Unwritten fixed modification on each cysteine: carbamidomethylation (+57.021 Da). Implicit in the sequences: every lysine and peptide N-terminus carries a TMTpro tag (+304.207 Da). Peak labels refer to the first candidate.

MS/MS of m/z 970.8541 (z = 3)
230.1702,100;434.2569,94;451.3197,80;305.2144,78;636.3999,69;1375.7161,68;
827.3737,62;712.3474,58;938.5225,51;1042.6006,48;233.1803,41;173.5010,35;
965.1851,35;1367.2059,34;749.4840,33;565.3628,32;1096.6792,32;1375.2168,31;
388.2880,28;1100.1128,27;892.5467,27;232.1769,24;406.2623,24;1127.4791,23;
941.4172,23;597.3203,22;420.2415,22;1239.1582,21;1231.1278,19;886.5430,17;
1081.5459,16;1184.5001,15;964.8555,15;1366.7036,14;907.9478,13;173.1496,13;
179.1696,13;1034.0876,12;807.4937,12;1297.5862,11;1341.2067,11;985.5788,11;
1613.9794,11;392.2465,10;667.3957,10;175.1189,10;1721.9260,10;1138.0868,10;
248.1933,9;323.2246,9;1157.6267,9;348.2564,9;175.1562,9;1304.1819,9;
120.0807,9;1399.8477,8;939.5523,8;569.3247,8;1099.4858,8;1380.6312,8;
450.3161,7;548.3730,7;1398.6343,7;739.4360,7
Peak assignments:
mz,ion
434.2569,b1
451.3197,y1
305.2144,tag ion
636.3999,y3
827.3737,b4
712.3474,b3
1042.6006,y16++
965.1851,parent-NH3+++
749.4840,y4
565.3628,y2
1096.6792,y7
1100.1128,y17++
892.5467,y13++
406.2623,a1
1127.4791,b7
941.4172,b5
597.3203,b2
1239.1582,y19++
886.5430,y5
1081.5459,b16++
1184.5001,b8
964.8555,parent-H2O+++
907.9478,b13++
1034.0876,y16-NH3++
807.4937,y11++
1297.5862,b9
985.5788,y15++
1613.9794,y11
1138.0868,b17++
1157.6267,y18++
120.0807,imm(F)
1399.8477,y9
569.3247,a2
1099.4858,a7
1380.6312,b10-H2O
1398.6343,b10
Peptide: EYDDNGEGITIFRPLHLANK (99%)
Monoisotopic mass: 2909.5533 Da | Precursor error: -4.4 ppm | Share of listed intensity explained: 61% | Taxon: Rattus norvegicus | Precursor neutral mass: 2909.540 Da

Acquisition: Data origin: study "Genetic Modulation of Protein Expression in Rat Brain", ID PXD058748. Source species: Rattus norvegicus. Conditions of this sample: material: whole brain. Peptides were generated by digestion with trypsin. Mass spectrometer Orbitrap Fusion, fragmentation HCD.